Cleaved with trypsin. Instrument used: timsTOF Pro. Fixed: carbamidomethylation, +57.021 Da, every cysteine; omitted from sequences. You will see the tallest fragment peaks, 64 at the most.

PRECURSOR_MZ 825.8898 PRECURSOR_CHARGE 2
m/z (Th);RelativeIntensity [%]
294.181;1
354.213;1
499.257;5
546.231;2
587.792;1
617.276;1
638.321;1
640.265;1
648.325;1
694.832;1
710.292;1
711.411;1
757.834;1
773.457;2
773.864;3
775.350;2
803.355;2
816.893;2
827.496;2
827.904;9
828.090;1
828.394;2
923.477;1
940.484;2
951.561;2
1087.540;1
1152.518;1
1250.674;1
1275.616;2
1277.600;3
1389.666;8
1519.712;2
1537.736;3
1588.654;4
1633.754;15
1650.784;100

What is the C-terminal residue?
Lysine [K].

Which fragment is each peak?
499.257 y4+, 546.231 b5-H2O+, 587.792 y10++, 638.321 y11++, 711.411 y6+, 816.893 prec-H2O++, 940.484 y8+, 1087.540 y9+, 1152.518 b10+, 1275.616 y11+, 1389.666 y12+, 1519.712 y13-NH3+, 1650.784 prec+

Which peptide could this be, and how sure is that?
#1 NFNTSFDNLVSQHK 0.99